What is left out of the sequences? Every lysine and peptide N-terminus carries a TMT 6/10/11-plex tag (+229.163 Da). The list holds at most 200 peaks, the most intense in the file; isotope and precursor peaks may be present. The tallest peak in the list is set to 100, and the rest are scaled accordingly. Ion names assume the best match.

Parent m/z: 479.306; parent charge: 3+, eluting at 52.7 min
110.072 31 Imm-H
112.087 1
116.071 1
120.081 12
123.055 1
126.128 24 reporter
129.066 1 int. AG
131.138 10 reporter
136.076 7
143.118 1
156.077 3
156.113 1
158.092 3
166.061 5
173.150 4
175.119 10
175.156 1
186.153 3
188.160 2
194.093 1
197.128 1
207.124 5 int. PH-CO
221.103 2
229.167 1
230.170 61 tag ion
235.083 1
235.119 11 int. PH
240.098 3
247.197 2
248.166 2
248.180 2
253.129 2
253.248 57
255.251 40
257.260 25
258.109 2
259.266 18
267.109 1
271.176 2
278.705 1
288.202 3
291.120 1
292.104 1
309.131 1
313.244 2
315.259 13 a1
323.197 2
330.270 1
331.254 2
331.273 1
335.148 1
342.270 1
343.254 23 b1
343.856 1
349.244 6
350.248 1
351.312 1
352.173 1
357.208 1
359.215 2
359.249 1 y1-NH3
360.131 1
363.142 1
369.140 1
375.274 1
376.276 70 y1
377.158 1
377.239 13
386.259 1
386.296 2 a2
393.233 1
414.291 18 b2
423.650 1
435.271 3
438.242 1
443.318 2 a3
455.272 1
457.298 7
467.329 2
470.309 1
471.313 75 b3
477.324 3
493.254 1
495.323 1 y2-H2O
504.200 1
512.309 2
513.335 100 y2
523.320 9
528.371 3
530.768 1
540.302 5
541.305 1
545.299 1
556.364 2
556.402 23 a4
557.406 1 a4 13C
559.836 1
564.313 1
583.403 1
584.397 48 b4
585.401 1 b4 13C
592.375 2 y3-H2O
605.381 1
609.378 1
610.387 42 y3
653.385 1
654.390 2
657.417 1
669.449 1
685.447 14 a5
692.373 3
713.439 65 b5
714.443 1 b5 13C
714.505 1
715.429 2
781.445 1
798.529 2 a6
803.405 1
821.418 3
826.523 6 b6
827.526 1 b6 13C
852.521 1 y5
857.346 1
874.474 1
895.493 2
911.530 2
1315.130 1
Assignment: IAGIELPHK
Probability: 0.99
Calculated monoisotopic mass: 1434.8964 Da
Explained intensity: 66%
Bond coverage: 8 of 8
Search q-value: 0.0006
Neutral mass: 1434.896 Da
Order not fixed by the main ion series: none

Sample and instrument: The material is from Lathyrus oleraceus subsp. oleraceus. Digestion protease: trypsin. The spectra were recorded on Q Exactive.